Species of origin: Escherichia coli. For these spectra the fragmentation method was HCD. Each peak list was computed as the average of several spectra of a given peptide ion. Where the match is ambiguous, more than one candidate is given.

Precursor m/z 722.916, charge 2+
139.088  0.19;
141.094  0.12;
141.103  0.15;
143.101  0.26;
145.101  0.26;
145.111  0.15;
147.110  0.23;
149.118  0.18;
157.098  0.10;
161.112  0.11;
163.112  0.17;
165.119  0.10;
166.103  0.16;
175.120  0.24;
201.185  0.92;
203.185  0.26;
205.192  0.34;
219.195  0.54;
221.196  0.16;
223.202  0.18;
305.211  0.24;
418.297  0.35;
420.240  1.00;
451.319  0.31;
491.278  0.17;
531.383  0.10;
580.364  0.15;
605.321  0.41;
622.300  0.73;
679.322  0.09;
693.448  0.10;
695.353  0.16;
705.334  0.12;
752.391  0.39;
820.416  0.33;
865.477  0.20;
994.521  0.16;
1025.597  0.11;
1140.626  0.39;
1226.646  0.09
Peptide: (itraq8)-DANFIEK(itraq8)
Reliability: 99%
Elemental formula: C51[13C]14H105N15[15N]2O19; Theoretical neutral mass: 1443.8183 Da; Explained intensity: 31%; Backbone bonds with an ion: 6 of 6; From protein: Formate dehydrogenase, nitrate-inducible, major subunit (fdnG, P24183); Position in protein: 142-148
What each peak is:
whole tag: 305.211
b1: 420.240
y1: 451.319
b2: 491.278
y2: 580.364
b3: 605.321
y3: 693.448
b4: 752.391
b5: 865.477
b6: 994.521
y6: 1025.597